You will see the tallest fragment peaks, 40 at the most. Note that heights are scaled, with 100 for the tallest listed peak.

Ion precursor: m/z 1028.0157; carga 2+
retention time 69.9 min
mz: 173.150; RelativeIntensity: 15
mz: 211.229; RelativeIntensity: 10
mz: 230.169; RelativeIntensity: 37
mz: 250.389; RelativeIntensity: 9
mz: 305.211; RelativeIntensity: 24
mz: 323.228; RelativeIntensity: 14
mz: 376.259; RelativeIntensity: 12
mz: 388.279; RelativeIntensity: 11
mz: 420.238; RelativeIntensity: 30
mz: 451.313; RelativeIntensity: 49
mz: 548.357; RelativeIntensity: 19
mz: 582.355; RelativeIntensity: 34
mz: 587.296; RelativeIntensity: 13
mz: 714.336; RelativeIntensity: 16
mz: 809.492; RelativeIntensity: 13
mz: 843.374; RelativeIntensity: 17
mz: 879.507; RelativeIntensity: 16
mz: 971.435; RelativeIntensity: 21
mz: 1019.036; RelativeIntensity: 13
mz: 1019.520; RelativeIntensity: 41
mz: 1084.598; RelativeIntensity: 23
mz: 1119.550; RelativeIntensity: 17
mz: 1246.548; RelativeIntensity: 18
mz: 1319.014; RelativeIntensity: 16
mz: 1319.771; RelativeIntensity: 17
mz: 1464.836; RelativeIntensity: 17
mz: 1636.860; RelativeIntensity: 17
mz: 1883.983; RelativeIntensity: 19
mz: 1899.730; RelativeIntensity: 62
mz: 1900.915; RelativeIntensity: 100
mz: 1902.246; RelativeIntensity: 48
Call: [+304.2071]-DMYEQFQNIMK[+304.2071]
Assignment confidence: very strong, 99%
Precursor error: -14.3 ppm
Share of listed intensity explained: 37%
Bond coverage: 7 of 10
Measured neutral mass: 2054.017 Da
Stretches of unproven order: M2-Y3, F6-Q7, N8-I9
Fragment assignments:
mz: 173.150; RelativeIntensity: 15; assignment: ?
mz: 211.229; RelativeIntensity: 10; assignment: ?
mz: 230.169; RelativeIntensity: 37; assignment: ?
mz: 250.389; RelativeIntensity: 9; assignment: ?
mz: 305.211; RelativeIntensity: 24; assignment: intact tag
mz: 323.228; RelativeIntensity: 14; assignment: ?
mz: 376.259; RelativeIntensity: 12; assignment: ?
mz: 388.279; RelativeIntensity: 11; assignment: ?
mz: 420.238; RelativeIntensity: 30; assignment: b1
mz: 451.313; RelativeIntensity: 49; assignment: y1
mz: 548.357; RelativeIntensity: 19; assignment: ?
mz: 582.355; RelativeIntensity: 34; assignment: y2
mz: 587.296; RelativeIntensity: 13; assignment: ?
mz: 714.336; RelativeIntensity: 16; assignment: b3
mz: 809.492; RelativeIntensity: 13; assignment: y4
mz: 843.374; RelativeIntensity: 17; assignment: b4
mz: 879.507; RelativeIntensity: 16; assignment: ?
mz: 971.435; RelativeIntensity: 21; assignment: b5
mz: 1019.036; RelativeIntensity: 13; assignment: ?
mz: 1019.520; RelativeIntensity: 41; assignment: parent-NH3^2+
mz: 1084.598; RelativeIntensity: 23; assignment: y6
mz: 1119.550; RelativeIntensity: 17; assignment: ?
mz: 1246.548; RelativeIntensity: 18; assignment: b7
mz: 1319.014; RelativeIntensity: 16; assignment: ?
mz: 1319.771; RelativeIntensity: 17; assignment: ?
mz: 1464.836; RelativeIntensity: 17; assignment: ?
mz: 1636.860; RelativeIntensity: 17; assignment: ?
mz: 1883.983; RelativeIntensity: 19; assignment: ?
mz: 1899.730; RelativeIntensity: 62; assignment: ?
mz: 1900.915; RelativeIntensity: 100; assignment: ?
mz: 1902.246; RelativeIntensity: 48; assignment: ?

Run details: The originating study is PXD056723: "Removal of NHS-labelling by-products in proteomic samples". Species listed for the study: Homo sapiens and Bos taurus. Conditions of this sample: strain: Expi293; material: cell line tryptic peptides; treatment: Tris quench. The peptides come from proteins digested with trypsin. Instrument = Orbitrap Ascend; fragmentation = HCD.